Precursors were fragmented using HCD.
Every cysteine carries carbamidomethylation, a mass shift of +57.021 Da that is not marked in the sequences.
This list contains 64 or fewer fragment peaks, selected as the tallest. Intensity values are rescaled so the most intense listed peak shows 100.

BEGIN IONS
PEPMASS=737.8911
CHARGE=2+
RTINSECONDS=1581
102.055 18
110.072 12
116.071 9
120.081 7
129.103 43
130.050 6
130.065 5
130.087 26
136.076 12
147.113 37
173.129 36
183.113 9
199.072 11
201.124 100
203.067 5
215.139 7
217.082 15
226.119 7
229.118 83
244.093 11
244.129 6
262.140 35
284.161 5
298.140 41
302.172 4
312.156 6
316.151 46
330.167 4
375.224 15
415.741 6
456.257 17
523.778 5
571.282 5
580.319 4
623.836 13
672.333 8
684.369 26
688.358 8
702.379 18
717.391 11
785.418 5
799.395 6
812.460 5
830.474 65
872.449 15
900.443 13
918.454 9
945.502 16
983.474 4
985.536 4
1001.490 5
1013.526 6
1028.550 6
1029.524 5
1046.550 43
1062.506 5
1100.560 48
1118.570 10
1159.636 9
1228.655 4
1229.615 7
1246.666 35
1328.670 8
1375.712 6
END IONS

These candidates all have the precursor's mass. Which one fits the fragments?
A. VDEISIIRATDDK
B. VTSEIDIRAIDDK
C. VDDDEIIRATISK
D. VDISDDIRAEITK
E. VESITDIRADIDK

E, which is VESITDIRADIDK.

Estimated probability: 99%
Peak annotations:
ion	m/z
E immonium	102.055
y1-H2O+	129.103
y1-NH3+	130.087
y1+	147.113
int. ES-H2O	199.072
a2+	201.124
int. IT	215.139
int. ES	217.082
b2+	229.118
y2-H2O+	244.129
y2+	262.140
int. SIT-H2O	284.161
b3-H2O+	298.140
int. SIT	302.172
int. ESI-H2O	312.156
b3+	316.151
int. ESI	330.167
y3+	375.224
y7++	415.741
int. DIRA	456.257
y9++	523.778
y10++	580.319
y11++	623.836
y12++	688.358
y6+	717.391
y7-H2O+	812.460
y7+	830.474
y8+	945.502
b9+	985.536
y9-NH3+	1029.524
y9+	1046.550
b10+	1100.560
y10+	1159.636
y11-H2O+	1228.655
y11+	1246.666
b12+	1328.670
y12+	1375.712